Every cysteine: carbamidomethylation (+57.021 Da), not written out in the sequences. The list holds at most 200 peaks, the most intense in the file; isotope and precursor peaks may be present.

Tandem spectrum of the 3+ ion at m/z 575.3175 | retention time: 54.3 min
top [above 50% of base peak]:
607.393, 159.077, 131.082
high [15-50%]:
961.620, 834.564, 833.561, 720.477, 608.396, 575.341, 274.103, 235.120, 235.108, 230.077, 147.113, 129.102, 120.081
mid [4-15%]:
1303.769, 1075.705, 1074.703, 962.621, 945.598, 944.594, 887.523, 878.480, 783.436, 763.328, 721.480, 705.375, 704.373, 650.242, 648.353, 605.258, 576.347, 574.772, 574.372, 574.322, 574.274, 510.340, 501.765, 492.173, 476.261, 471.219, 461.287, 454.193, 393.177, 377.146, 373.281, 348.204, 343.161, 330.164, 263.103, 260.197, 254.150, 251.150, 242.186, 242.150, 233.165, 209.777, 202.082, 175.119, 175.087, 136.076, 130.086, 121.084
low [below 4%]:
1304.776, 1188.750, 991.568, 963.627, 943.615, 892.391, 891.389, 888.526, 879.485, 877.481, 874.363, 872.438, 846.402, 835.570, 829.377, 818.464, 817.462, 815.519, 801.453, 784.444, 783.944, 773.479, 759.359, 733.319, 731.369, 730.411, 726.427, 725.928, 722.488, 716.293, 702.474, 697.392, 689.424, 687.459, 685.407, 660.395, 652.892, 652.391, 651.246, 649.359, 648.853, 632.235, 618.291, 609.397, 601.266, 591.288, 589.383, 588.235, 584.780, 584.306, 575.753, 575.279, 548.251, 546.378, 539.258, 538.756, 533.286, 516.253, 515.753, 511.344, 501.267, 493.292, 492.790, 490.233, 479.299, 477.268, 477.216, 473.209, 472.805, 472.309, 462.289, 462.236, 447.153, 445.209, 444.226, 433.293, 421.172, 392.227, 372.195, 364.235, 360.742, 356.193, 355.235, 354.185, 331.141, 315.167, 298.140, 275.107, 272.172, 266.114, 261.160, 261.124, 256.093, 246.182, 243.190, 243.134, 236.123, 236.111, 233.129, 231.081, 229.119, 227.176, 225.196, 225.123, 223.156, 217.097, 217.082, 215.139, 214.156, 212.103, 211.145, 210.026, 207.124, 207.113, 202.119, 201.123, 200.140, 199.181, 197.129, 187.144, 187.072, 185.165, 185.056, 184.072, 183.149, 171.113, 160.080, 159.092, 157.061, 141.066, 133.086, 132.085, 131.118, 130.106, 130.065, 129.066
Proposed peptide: SADFN[+0.9840]NLQILPHILK
Estimated probability: 65%
Alternatives: SADFNN[+0.9840]LQILPHILK (35%)
Too few site-determining ions to place the modification firmly.
Protein: NAD(P)H-quinone oxidoreductase subunit H (ndhH, P27724); Residues: 357-371
Identified fragments for the first candidate: a2 = 131.082 | y5 = 607.393 | b2 = 159.077 | imm(F) = 120.081 | b3 = 274.103 | y7 = 833.561 | y6 = 720.477 | internal-DF-CO = 235.108 | y5+i = 608.396 | internal-N[+0.9840]N = 230.077 | internal-PH = 235.120 | y8 = 961.620 | y1-H2O = 129.102 | y7+i = 834.564 | y1 = 147.113 | internal-ILPH = 461.287 | internal-LPH = 348.204 | y8-NH3 = 944.594 | y9 = 1074.703 | y6+i = 721.480 | internal-LQ = 242.150 | y4 = 510.340 | y2 = 260.197 | b6 = 650.242 | y8+i = 962.621 | y3 = 373.281 | internal-DF = 263.103 | y9+i = 1075.705 | internal-N[+0.9840]NL = 343.161 | y1-NH3 = 130.086 | y8-NH3+i = 945.598 | internal-N[+0.9840]N-CO = 202.082 | y13^2 = 783.436 | y2-H2O = 242.186 | internal-N[+0.9840]NLQ = 471.219 | internal-FN[+0.9840]N = 377.146 | a4 = 393.177 | internal-DFN[+0.9840]N = 492.173 | y11 = 1303.769 | imm(F)+i = 121.084 | internal-HI = 251.150 | b7 = 763.328 | y5+2i = 609.397 | y11^2 = 652.391 | a2+i = 132.085 | internal-ILPH+i = 462.289 | b3+i = 275.107 | y8-NH3^2 = 472.805 | y11+i = 1304.776 | y12^2 = 725.928 | y12^2+i = 726.427 | b2+i = 160.080 | internal-IL-CO = 199.181 | y7+2i = 835.570 | b6-H2O = 632.235 | b6+i = 651.246 | b8 = 891.389 | internal-DF-CO+i = 236.111 | y11^2+i = 652.892 | y6+2i = 722.488 | y13^2+2i = 784.444 | internal-IL = 227.176 | y3^2 = 187.144 | internal-LP-CO = 183.149 | internal-LQI = 355.235 | b2-H2O = 141.066 | internal-LP = 211.145 | internal-FN[+0.9840]NL = 490.233 | b4 = 421.172 | b3-H2O = 256.093 | internal-N[+0.9840]N+i = 231.081 | internal-HIL = 364.235 | internal-NLQ = 356.193 | internal-PH+i = 236.123 | y8+2i = 963.627 | internal-PH-CO = 207.124 | y4+i = 511.344 | internal-LQ-CO = 214.156 | y1-H2O+i = 130.106 | y10 = 1188.750 | y6^2 = 360.742 | y13^2+i = 783.944 | b8-NH3 = 874.363 | internal-HI-CO = 223.156 | y2-H2O+i = 243.190 | b8+i = 892.391 | internal-AD = 187.072

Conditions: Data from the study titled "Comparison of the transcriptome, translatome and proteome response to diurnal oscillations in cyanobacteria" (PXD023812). Biological source: Synechocystis sp. PCC 6803 substr. GT-I. Conditions of this sample: strain: PCC 6803 substrain GT-I; material: cells; medium: BG-11; setting: turbidostat photobioreactor, artificial day-night light regime, 7% CO2. Proteolysis: trypsin. Note that the data were acquired on Q Exactive HF with HCD fragmentation.